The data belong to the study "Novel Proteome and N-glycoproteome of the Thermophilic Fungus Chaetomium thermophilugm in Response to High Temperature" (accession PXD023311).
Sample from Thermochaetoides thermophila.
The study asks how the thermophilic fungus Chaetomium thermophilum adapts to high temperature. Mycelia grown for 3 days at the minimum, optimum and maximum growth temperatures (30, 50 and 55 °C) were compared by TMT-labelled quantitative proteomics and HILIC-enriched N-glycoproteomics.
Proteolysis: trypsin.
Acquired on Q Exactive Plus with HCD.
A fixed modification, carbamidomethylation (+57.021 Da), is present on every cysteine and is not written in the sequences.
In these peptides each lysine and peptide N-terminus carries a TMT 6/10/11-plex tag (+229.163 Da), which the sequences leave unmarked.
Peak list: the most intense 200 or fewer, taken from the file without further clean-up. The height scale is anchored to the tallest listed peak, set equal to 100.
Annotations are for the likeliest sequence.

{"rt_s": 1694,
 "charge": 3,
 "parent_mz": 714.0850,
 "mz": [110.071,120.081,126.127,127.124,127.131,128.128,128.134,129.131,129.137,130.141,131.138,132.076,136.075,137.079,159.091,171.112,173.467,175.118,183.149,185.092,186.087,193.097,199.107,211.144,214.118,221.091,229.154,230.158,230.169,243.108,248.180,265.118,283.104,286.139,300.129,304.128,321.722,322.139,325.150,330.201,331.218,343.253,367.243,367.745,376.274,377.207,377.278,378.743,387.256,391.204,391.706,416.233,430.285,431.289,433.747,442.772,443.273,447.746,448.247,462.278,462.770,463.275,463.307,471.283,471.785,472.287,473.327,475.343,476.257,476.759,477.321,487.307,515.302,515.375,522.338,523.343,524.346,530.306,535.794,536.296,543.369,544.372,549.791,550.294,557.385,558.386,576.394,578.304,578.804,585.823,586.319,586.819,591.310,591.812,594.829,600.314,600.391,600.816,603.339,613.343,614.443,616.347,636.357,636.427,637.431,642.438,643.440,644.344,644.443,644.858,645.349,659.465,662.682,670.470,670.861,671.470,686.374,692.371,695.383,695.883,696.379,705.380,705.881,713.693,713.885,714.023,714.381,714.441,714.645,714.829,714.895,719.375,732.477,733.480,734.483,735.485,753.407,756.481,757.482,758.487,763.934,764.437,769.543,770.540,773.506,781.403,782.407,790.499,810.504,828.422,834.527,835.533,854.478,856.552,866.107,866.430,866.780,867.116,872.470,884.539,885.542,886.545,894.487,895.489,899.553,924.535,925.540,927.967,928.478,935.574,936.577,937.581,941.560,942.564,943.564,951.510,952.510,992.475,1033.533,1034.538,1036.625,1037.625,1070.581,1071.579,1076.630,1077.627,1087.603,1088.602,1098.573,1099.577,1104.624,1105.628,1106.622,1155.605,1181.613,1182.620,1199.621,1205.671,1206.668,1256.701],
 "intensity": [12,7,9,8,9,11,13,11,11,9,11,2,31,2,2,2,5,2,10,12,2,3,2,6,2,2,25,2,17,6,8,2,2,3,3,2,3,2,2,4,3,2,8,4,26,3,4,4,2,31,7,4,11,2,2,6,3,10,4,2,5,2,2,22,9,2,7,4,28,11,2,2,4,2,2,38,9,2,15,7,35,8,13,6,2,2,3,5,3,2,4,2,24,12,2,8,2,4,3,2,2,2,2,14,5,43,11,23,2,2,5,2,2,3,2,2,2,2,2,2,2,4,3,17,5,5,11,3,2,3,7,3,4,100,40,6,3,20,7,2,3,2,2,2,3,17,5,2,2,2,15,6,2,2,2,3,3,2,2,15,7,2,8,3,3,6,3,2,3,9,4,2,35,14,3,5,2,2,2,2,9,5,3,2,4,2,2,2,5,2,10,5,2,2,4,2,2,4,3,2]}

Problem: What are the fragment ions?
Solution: y1 +K at 376.27 | y2 +F at 523.34 | y3 +L at 636.43 | y4 +P at 733.48 | y4^2+ at 367.24 | y5 +T at 834.53 | y6 +T at 935.57 | y7 +T at 1036.63 | y9 +GY at 1256.70 | b1 +T at 331.22 | b2 +V at 430.29 | b3 +L at 543.37 | b4 +V at 642.44 | b5 +N at 756.48 | b6 +Q at 884.54 | b7 +G at 941.56 | b8 +Y at 1104.62 | b9 +T at 1205.67 | b7-NH3 at 924.54 | b8-NH3 at 1087.60 | a3 at 515.38 | a4 at 614.44 | a8 at 1076.63 | internal-TP-CO at 171.11 | internal-PL-CO at 183.15 | internal-QG at 186.09 | internal-GY-CO at 193.10 | internal-TP at 199.11 | internal-PL at 211.14 | internal-VN at 214.12 | internal-GY at 221.09 | internal-NQ at 243.11 | internal-YT at 265.12 | internal-NQG at 300.13 | internal-GYT-H2O at 304.13 | internal-GYT at 322.14 | imm(F) at 120.08 | imm(Y) at 136.08 | intact tag at 230.17 | reporter ion at 126.13 | reporter ion at 127.12 | reporter ion at 127.13 | reporter ion at 128.13 | reporter ion at 128.13 | reporter ion at 129.13 | reporter ion at 129.14 | reporter ion at 130.14 | reporter ion at 131.14 | imm(Y) isotope at 137.08 | y4^2+ isotope at 367.75 | y1 isotope at 377.28 | b2 isotope at 431.29 | y2 isotope at 524.35 | b3 isotope at 544.37 | y3 isotope at 637.43 | b4 isotope at 643.44 | b4 2nd isotope at 644.44 | y4 isotope at 734.48 | y4 2nd isotope at 735.49 | b5 isotope at 757.48 | b5 2nd isotope at 758.49 | y5 isotope at 835.53 | b6 isotope at 885.54 | b6 2nd isotope at 886.55 | b7-NH3 isotope at 925.54 | y6 isotope at 936.58 | y6 2nd isotope at 937.58 | b7 isotope at 942.56 | b7 2nd isotope at 943.56 | y7 isotope at 1037.63 | a8 isotope at 1077.63 | b8-NH3 isotope at 1088.60 | b8 isotope at 1105.63 | b8 2nd isotope at 1106.62 | b9 isotope at 1206.67

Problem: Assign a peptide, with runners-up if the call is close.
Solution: TVLVNQGYTTTPLFK (99%)

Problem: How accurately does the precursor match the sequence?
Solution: Referenced to the computed m/z of 714.0855, the error is -0.6 ppm.